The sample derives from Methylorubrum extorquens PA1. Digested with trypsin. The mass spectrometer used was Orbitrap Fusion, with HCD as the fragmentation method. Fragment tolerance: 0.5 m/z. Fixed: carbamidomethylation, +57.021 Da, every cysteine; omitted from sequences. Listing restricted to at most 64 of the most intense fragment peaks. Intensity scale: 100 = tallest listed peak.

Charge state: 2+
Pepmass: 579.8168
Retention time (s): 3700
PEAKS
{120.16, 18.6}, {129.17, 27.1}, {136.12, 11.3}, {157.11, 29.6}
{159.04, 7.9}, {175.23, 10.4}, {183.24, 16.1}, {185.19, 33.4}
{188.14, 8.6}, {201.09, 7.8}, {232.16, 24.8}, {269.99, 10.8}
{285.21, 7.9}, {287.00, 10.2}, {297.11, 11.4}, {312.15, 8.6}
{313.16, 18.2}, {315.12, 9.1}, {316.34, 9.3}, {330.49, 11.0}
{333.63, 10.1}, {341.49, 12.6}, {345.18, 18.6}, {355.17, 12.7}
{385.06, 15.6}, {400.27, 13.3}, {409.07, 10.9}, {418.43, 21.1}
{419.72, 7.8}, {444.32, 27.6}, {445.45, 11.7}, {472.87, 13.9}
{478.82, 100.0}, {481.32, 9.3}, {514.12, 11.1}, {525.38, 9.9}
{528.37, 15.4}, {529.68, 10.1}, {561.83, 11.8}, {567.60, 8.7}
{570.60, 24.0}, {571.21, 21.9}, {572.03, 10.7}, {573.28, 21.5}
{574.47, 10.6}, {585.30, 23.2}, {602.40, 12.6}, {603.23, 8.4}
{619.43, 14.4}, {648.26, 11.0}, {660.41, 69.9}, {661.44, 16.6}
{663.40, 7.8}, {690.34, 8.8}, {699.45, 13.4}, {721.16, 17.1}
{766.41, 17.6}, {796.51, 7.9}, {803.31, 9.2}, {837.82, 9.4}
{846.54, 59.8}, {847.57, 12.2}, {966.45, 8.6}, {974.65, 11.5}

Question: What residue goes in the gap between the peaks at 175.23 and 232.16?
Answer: The gap equals 56.93 and corresponds to glycine (G), which has a residue mass of 57.02.

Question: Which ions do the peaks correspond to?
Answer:
mz,ion
175.23,y1
232.16,y2
345.18,y3
444.32,y4
573.28,y5
660.41,y6
846.54,y7
974.65,y8
185.19,b2
313.16,b3
478.82,y8-H2O++
481.32,b4-H2O
796.51,b7-H2O
966.45,b9-H2O
285.21,a3
157.11,a2 or y1-H2O
159.04,imm(W)
574.47,y5 isotope
661.44,y6 isotope
847.57,y7 isotope

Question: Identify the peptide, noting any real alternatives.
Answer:
#1 LAQWSEVLGR, 99%

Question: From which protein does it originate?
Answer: Lytic murein transglycosylase (KEC54_16970, A0AAX3WBG3), residues 102 to 111; number of other genes with the same peptide: 1.

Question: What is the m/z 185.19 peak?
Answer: m/z 185.19 is assigned as b2, that is, the first 2 residues (LA), charge 1+.